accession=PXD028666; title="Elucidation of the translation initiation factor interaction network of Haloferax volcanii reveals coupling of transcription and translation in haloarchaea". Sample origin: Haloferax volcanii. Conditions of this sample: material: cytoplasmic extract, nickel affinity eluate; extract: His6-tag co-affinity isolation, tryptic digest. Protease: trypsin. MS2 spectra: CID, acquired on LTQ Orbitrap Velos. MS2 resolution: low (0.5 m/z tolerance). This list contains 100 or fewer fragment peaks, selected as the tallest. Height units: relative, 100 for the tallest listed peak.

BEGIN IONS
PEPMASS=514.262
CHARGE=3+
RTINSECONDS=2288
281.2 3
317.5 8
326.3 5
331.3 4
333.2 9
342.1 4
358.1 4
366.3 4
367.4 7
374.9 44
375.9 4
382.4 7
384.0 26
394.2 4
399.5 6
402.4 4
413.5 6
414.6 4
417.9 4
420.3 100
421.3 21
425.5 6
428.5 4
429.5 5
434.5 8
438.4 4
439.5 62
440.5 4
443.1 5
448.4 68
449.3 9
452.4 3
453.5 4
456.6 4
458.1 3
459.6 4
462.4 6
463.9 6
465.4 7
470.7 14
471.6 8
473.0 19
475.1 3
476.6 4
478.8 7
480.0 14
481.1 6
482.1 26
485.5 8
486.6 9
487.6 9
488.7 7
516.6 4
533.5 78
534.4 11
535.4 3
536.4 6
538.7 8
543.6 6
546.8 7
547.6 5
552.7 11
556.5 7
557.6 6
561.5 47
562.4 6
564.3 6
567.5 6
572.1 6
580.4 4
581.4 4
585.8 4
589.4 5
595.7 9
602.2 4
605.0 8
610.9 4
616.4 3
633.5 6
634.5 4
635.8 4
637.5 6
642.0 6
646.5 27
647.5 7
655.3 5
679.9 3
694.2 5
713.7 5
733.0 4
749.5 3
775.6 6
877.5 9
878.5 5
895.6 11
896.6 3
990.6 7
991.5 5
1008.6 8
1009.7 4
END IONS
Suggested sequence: ELRHDDELLSTGR (high, 99%)
Elemental formula: C63H105N21O24; Monoisotopic mass: 1539.7641 Da; Bond coverage: 6 of 12; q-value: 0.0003; From protein: FAD synthase (ribL, D4GVJ2); Neutral mass: 1539.764 Da
Matched peaks:
m/z 333.2: y3
m/z 374.9: b9^3 or b6-H2O^2
m/z 384.0: b6^2
m/z 420.3: y4
m/z 421.3: y4 13C
m/z 439.5: b7-H2O^2
m/z 448.4: b7^2
m/z 533.5: y5
m/z 534.4: y5 13C
m/z 536.4: b4
m/z 561.5: b9^2
m/z 605.0: b10^2
m/z 646.5: y6
m/z 647.5: y6 13C
m/z 775.6: y7
m/z 877.5: b7-H2O
m/z 878.5: b7-H2O 13C
m/z 895.6: b7
m/z 896.6: b7 13C
m/z 1008.6: b8
m/z 1009.7: b8 13C